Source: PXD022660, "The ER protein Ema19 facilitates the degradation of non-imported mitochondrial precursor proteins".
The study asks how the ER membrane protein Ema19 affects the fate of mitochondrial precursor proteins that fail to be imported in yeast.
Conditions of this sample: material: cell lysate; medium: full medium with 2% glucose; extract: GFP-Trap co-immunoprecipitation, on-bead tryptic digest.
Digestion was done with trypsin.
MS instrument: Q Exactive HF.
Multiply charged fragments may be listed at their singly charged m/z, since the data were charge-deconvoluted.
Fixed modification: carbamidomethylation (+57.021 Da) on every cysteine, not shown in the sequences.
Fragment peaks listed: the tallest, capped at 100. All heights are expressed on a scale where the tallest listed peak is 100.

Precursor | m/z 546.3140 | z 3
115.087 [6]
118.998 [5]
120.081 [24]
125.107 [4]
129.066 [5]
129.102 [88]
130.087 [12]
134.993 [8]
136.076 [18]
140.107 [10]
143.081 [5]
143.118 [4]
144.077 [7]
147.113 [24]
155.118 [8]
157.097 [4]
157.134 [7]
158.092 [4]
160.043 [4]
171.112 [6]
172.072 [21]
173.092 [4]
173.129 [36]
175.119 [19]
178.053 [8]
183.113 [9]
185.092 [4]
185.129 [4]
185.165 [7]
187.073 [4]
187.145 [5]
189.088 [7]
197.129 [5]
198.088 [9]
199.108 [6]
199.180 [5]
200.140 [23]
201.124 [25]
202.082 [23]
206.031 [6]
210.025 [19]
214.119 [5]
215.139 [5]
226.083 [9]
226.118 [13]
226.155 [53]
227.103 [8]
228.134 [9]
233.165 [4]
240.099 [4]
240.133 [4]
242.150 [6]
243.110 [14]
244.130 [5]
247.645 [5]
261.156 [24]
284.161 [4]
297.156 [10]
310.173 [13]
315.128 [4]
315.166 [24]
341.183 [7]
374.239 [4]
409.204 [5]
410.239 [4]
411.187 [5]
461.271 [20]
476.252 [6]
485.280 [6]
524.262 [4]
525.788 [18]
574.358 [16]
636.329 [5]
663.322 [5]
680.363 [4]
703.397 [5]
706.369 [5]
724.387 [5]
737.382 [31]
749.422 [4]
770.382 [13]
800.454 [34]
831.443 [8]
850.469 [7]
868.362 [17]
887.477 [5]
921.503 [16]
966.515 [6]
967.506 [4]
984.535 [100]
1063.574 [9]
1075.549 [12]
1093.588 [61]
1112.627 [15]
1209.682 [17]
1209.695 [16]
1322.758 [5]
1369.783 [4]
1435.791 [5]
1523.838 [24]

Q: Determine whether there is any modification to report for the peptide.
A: Modifications to report: none.

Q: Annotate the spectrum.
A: 147.113 (y1) | 261.156 (y2) | 374.239 (y3) | 461.271 (y4) | 574.358 (y5) | 703.397 (y6) | 800.454 (y7) | 887.477 (y8) | 984.535 (y9) | 1112.627 (y10) | 1209.682 (y11) | 1322.758 (y12) | 1523.838 (y14) | 201.124 (b2) | 315.166 (b3) | 1063.574 (b10) | 129.102 (y1-18) | 130.087 (y1-17) | 244.130 (y2-17) | 966.515 (y9-18) | 967.506 (y9-17) | 183.113 (b2-18) | 297.156 (b3-18) | 410.239 (b4-18) | 173.129 (a2) | 411.187 (PSPE internal)

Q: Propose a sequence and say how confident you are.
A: LSNLPKPSPEISINK (confidence 99%)

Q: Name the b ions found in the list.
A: b2, b3 and b10.

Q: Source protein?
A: ARF guanine-nucleotide exchange factor 2 (GEA2, P39993, Saccharomyces cerevisiae), residues 973 to 987.

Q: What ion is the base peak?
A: The identity of the m/z 984.535 peak is y9: the last 9 residues (PSPEISINK), charge 1+.